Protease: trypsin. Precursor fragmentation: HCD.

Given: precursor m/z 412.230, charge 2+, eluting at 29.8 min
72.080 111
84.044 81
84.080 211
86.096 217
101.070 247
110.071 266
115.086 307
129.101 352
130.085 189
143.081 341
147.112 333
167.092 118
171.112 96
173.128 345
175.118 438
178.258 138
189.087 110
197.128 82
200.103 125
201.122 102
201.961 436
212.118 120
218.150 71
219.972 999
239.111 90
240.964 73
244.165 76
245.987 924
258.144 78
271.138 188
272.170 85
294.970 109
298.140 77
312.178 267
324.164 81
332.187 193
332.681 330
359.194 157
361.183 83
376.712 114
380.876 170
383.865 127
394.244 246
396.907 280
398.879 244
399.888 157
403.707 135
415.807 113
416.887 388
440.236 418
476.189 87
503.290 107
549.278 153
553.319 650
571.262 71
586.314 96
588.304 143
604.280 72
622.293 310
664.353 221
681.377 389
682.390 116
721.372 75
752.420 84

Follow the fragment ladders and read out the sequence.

For the precursor at m/z 412.230 in charge state 2+, the neutral mass is 822.445 Da.

y series | from C-terminus | start H2O + H+ (19.018):
y1 175.118: +156.100 = R
y2 312.178: +137.060 = H
y3 440.236: +128.058 = Q
y4 553.319: +113.083 = L/I
y5 681.377: +128.058 = Q
y6 752.420: +71.043 = A
Delta mass, final y ion to intact peptide (MH+): 71.03 = A

b ions in order from the N-terminus, measured from a proton (1.007):
b2 143.081: +142.074 = tentatively A + A
b3 271.138: +128.057 = Q

Calculated mass 822.446 Da; matched peptide AAQLQHR. Note that the steps do not separate L from I.

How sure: 0.99
Assignments: 553.319 -> y4, 175.118 -> y1, 440.236 -> y3, 681.377 -> y5, 143.081 -> b2, 332.681 -> y5-NH3²⁺, 115.086 -> a2, 312.178 -> y2, 110.071 -> Imm-H, 101.070 -> Imm-Q, 664.353 -> y5-NH3, 86.096 -> Imm-L/I, 271.138 -> b3, 376.712 -> y6²⁺, 752.420 -> y6, 84.044 -> Imm-Q-NH3